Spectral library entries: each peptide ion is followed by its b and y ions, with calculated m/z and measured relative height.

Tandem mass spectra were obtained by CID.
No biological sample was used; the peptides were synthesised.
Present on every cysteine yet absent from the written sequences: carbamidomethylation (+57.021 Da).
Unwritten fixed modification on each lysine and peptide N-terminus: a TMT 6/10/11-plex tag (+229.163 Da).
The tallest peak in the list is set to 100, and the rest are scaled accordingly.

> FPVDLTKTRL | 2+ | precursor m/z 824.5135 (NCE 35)
377.239	43	b1
389.251	2	y3
424.282	2	y5²⁺
474.291	2	b2
480.824	12	y6²⁺
538.337	2	y7²⁺
573.360	5	b3
587.871	2	y8²⁺
630.392	2	b7²⁺
636.398	32	y9²⁺
680.916	3	b8²⁺
688.387	87	b4
746.509	19	y4
758.966	46	b9²⁺
801.471	12	b5
847.556	10	y5
902.518	2	b6
960.640	86	y6
1075.667	8	y7
1174.736	3	y8
1259.776	2	b7
1271.788	100	y9
1360.824	1	b8

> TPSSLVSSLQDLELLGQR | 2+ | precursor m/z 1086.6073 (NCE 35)
331.218	19	b1
473.283	5	y4
515.303	4	b3
586.367	15	y5
602.335	9	b4
715.410	36	y6
785.944	6	y14²⁺
814.487	41	b6
828.494	100	y7
829.460	32	y15²⁺
872.976	4	y16²⁺
901.519	29	b7
921.502	12	y17²⁺
943.521	22	y8
988.551	12	b8
1071.579	23	y9
1101.635	5	b9
1184.663	28	y10
1229.694	13	b10
1271.695	17	y11
1344.721	59	b11
1358.727	54	y12
1457.796	38	y13
1570.880	4	y14
1586.848	13	b13
1657.912	5	y15
1699.932	4	b14
1813.016	6	b15
1841.997	35	y17
1870.037	1	b16
1998.096	6	b17

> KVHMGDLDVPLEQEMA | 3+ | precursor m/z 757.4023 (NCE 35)
478.197	2	y4
563.826	4	b6²⁺
620.368	4	b7²⁺
677.881	15	b8²⁺
686.497	4	b2
727.416	100	b9²⁺
775.942	2	b10²⁺
817.376	21	y7
832.484	19	b11²⁺
897.005	60	b12²⁺
916.444	2	y8
961.034	29	b13²⁺
1025.556	46	b14²⁺

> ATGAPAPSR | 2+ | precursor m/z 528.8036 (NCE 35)
175.119	17	y1
262.151	1	y2
299.669	7	y6²⁺
301.207	21	b1
359.204	21	y3
378.704	2	y8²⁺
402.255	13	b2
430.241	3	y4
459.276	34	b3
530.314	3	b4
598.331	7	y6
627.366	7	b5
655.352	23	y7
698.403	100	b6
756.400	41	y8
795.456	1	b7
882.488	22	b8

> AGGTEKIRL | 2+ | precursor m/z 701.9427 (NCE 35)
288.203	1	y2
301.207	4	b1
358.229	2	b2
401.287	2	y3
415.250	1	b3
444.297	1	y5²⁺
494.821	1	y6²⁺
501.803	1	b6²⁺
516.298	2	b4
523.332	2	y7²⁺
551.843	2	y8²⁺
558.345	6	b7²⁺
636.395	15	b8²⁺
645.341	100	b5
758.545	8	y4
887.588	2	y5
988.635	1	y6
1002.598	2	b6
1045.657	2	y7
1102.678	8	y8
1115.682	2	b7

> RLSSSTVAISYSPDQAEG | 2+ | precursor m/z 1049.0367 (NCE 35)
386.271	3	b1
404.178	2	y4
499.355	5	b2
572.848	8	b9²⁺
586.387	3	b3
616.257	31	y6
673.419	1	b4
697.896	3	b11²⁺
703.289	18	y7
741.412	19	b12²⁺
760.451	2	b5
847.452	100	b14²⁺
861.499	6	b6
866.353	3	y8
911.481	33	b15²⁺
946.999	31	b16²⁺
953.385	14	y9
960.568	24	b7
1011.521	48	b17²⁺
1031.605	35	b8
1137.506	4	y11
1144.689	64	b9
1231.721	11	b10
1394.784	26	b11
1481.816	24	b12
1693.896	5	b14

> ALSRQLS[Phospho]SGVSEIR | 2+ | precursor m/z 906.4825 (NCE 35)
288.203	50	y2
301.207	8	b1
414.291	9	b2
417.246	6	y3
457.703	2	y8²⁺
501.323	5	b3
504.278	28	y4
514.245	3	y9²⁺
533.286	1	b7²⁺
576.802	2	b8²⁺
578.274	1	y10²⁺
603.346	7	y5
605.313	5	b9²⁺
654.847	4	b10²⁺
656.324	2	y11²⁺
657.424	29	b4
660.367	37	y6
698.363	2	b11²⁺
747.400	100	y7
756.383	8	y13²⁺
762.885	5	b12²⁺
785.483	23	b5
898.567	8	b6
914.398	11	y8
1027.482	5	y9
1065.566	3	b7
1152.598	4	b8
1155.541	2	y10
1209.619	5	b9
1308.687	27	b10
1311.642	5	y11
1395.719	2	b11
1398.674	11	y12
1511.758	5	y13
1524.762	24	b12
1637.846	19	b13

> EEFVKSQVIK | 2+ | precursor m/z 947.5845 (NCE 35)
359.213	14	b1
376.276	65	y1
488.255	35	b2
489.360	47	y2
546.329	3	b5²⁺
580.892	16	y6²⁺
588.428	22	y3
589.845	9	b6²⁺
630.426	10	y7²⁺
635.324	36	b3
653.874	51	b7²⁺
703.408	100	b8²⁺
716.487	15	y4
734.392	33	b4
759.950	50	b9²⁺
768.482	83	y9²⁺
803.519	66	y5
1091.650	59	b5
1160.777	62	y6
1178.682	17	b6
1259.845	19	y7
1306.741	38	b7
1405.809	54	b8
1406.914	50	y8
1518.893	59	b9
1535.956	15	y9

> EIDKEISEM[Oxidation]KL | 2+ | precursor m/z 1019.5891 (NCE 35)
359.213	10	b1
472.297	7	b2
489.360	10	y2
587.324	76	b3
593.858	2	b6²⁺
636.395	11	y3
637.374	5	b7²⁺
701.895	11	b8²⁺
726.431	100	y8²⁺
765.438	5	y4
775.413	1	b9²⁺
783.944	8	y9²⁺
840.486	31	y10²⁺
852.470	15	y5
944.582	46	b4
954.042	19	b10²⁺
965.554	20	y6
1073.624	35	b5
1094.596	5	y7
1186.708	33	b6
1273.740	7	b7
1402.783	27	b8
1451.854	35	y8
1549.818	5	b9
1566.881	2	y9
1679.965	4	y10

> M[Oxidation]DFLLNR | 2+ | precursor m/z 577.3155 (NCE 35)
175.119	5	y1
289.162	2	y2
377.206	4	b1
402.246	4	y3
492.233	45	b2
515.330	4	y4
639.301	5	b3
662.398	100	y5
752.385	14	b4
777.425	11	y6
865.469	12	b5
979.512	14	b6

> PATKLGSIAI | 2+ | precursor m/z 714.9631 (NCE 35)
398.260	3	b2
485.328	10	b5²⁺
499.308	3	b3
513.839	9	b6²⁺
557.355	48	b7²⁺
613.897	58	b8²⁺
649.416	100	b9²⁺
856.566	3	b4
930.619	3	y7
969.650	1	b5
1026.671	1	b6
1031.666	4	y8
1102.703	1	y9
1113.703	1	b7

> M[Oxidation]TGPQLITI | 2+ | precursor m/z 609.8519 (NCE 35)
233.150	38	y2
346.234	10	y3
377.206	3	b1
459.318	10	y4
535.275	59	b3
587.376	17	y5
760.386	28	b5
873.470	45	b6
986.554	100	b7

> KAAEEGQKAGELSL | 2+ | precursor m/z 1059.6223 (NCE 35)
586.837	2	b7²⁺
587.428	15	b1
630.854	2	y10²⁺
658.465	9	b2
729.502	7	b3
730.893	2	y12²⁺
765.466	31	b8²⁺
766.412	1	y13²⁺
800.985	30	b9²⁺
829.496	17	b10²⁺
858.545	19	b4
894.017	100	b11²⁺
946.577	10	y7
950.559	58	b12²⁺
987.588	23	b5
994.075	33	b13²⁺
1044.609	4	b6
1131.657	19	y9
1172.668	8	b7
1260.700	9	y10
1389.742	5	y11
1460.779	7	y12
1529.925	1	b8
1531.817	11	y13

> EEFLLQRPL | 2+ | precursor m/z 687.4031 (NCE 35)
229.155	6	y2
359.213	9	b1
385.256	2	y3
443.779	2	y7²⁺
488.255	17	b2
513.314	4	y4
573.329	100	b7²⁺
621.856	12	b8²⁺
626.398	9	y5
635.324	17	b3
739.482	7	y6
748.408	29	b4
861.492	22	b5
886.551	18	y7
989.551	13	b6
1015.594	12	y8
1145.652	3	b7